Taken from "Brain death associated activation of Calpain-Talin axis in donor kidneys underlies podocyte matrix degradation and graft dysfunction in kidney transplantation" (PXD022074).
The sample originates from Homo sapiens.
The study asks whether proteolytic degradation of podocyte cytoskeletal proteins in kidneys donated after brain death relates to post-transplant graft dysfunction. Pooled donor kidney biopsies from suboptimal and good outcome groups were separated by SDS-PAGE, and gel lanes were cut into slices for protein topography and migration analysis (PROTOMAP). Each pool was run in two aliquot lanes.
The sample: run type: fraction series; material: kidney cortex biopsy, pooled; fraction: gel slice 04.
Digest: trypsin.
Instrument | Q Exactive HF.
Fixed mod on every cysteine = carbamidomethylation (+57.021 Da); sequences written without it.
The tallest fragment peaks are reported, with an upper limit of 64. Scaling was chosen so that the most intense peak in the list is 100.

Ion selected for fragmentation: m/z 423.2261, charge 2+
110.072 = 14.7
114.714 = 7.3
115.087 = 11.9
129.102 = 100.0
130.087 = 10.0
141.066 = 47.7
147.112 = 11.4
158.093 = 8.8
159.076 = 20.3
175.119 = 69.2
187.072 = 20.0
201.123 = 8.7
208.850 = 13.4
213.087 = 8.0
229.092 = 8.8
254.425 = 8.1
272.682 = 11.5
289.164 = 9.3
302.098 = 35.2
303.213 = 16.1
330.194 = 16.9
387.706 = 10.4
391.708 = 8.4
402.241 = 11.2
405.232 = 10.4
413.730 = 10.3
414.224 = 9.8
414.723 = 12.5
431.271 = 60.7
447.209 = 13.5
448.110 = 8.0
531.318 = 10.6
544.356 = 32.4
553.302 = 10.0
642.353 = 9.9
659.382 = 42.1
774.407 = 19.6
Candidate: ADDIQKR
Estimated confidence: very high
Calculated mass: 844.4403 Da
Precursor error: -3.1 ppm
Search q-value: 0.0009
Measured neutral mass: 844.438 Da
Residues the ladder does not order: none
Fragment matches:
ion	m/z
y1	175.119
y2	303.213
y3	431.271
y4	544.356
y4 2+	272.682
y5	659.382
y5 2+	330.194
y6	774.407
y6 2+	387.706
b2	187.072
b3	302.098
y1-NH3	158.093
y5-NH3	642.353
a2	159.076
p-H2O 2+	414.224